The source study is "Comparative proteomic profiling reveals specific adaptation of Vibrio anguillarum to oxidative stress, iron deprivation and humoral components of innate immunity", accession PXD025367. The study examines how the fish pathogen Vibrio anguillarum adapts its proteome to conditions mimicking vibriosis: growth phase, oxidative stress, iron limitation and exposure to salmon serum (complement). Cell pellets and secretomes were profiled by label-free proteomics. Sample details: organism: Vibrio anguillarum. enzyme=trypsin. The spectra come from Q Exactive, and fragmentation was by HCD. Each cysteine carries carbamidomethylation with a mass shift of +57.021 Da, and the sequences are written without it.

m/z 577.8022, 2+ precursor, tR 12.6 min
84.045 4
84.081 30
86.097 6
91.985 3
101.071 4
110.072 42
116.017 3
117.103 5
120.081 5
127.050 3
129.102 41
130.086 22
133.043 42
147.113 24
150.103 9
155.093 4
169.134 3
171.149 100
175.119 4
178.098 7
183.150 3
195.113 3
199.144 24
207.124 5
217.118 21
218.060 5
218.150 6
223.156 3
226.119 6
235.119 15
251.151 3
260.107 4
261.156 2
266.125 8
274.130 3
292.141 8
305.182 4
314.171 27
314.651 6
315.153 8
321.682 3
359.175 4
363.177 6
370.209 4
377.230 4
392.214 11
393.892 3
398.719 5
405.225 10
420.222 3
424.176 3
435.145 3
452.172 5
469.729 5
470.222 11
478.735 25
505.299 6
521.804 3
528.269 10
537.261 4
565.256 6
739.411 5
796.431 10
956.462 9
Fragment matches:
147.113 → y(1) +K
218.150 → y(2) +A
305.182 → y(3) +S
392.214 → y(4) +S
505.299 → y(5) +I
321.682 → y(6)^2 +H
739.411 → y(7) +P
370.209 → y(7)^2
796.431 → y(8) +G
398.719 → y(8)^2
956.462 → y(9) +C
478.735 → y(9)^2
528.269 → y(10)^2 +V
199.144 → b(2) +VV
359.175 → b(3) +C
129.102 → y(1)-H2O
130.086 → y(1)-NH3
469.729 → y(9)-H2O^2
470.222 → y(9)-NH3^2
171.149 → a(2)
207.124 → internal-PH-CO
218.060 → internal-CG
223.156 → internal-HI-CO
235.119 → internal-PH
251.151 → internal-HI
260.107 → internal-VC
292.141 → internal-GPH
405.225 → internal-GPHI
452.172 → internal-CGPH
84.081 → imm K-NH3
86.097 → imm L/I
110.072 → imm H
133.043 → imm C(cam)
Potential peptides:
1. VVCGPHISSAK: 99%
Calculated mass: 1153.5914 Da | Mass error: -1.3 ppm | Order not shown by the fragments: none